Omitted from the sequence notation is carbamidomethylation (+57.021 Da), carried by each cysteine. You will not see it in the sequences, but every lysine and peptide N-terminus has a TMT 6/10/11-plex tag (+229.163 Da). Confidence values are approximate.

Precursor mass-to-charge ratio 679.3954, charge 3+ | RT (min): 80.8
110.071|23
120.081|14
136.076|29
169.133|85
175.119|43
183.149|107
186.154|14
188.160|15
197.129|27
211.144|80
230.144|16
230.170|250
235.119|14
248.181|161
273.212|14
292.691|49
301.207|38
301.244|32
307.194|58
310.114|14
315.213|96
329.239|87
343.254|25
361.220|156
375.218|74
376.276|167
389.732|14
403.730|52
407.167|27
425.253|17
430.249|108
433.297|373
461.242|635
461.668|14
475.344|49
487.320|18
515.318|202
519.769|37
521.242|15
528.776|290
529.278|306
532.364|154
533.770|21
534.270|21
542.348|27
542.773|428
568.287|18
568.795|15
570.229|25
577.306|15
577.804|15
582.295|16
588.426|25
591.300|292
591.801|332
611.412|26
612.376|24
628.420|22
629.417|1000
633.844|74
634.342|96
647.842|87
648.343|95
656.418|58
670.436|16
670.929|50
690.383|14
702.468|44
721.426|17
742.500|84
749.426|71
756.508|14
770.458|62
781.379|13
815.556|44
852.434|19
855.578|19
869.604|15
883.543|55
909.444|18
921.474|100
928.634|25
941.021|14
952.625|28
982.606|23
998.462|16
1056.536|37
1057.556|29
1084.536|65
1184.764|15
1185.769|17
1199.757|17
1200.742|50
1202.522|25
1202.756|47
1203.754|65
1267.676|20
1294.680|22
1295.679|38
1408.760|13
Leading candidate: VWPHGDYPLIPVGK
ID confidence: 99%
Calculated monoisotopic mass: 2035.1661 Da | Error: -0.8 ppm | Matched intensity: 66% | Stretches of unproven order: none
Peak identities: Imm-H = 110.07 | Imm-Y = 136.08 | PV-CO internal = 169.13 | PL-CO internal = 183.15 | PV internal = 197.13 | PL internal = 211.14 | intact tag = 230.17 | PH internal = 235.12 | a1 = 301.24 | HGD internal = 310.11 | y4++ = 315.21 | b1 = 329.24 | b4++ = 375.22 | y1 = 376.28 | b5++ = 403.73 | PHGD internal = 407.17 | y2 = 433.30 | b6++ = 461.24 | a2 = 487.32 | b2 = 515.32 | y3 = 532.36 | b7-H2O++ = 533.77 | b7-H2O++ isotope = 534.27 | b7++ = 542.77 | PHGDY internal = 570.23 | b8-H2O++ = 582.30 | b8++ = 591.30 | b8++ isotope = 591.80 | y4-H2O = 611.41 | b3 = 612.38 | y4 = 629.42 | b9++ = 647.84 | b9++ isotope = 648.34 | y5 = 742.50 | b4 = 749.43 | y6 = 855.58 | b6 = 921.47 | b7 = 1084.54 | b9 = 1294.68

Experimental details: Species listed for the study: Homo sapiens and Mus musculus. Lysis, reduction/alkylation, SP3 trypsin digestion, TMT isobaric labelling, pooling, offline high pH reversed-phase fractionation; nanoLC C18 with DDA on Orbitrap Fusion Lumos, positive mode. The sample: method: TMT isobaric labelling, high pH reversed-phase fractionation, nanoLC-MS/MS DDA; fraction: fraction 7. Protein cleavage by trypsin. Fragmentation by HCD.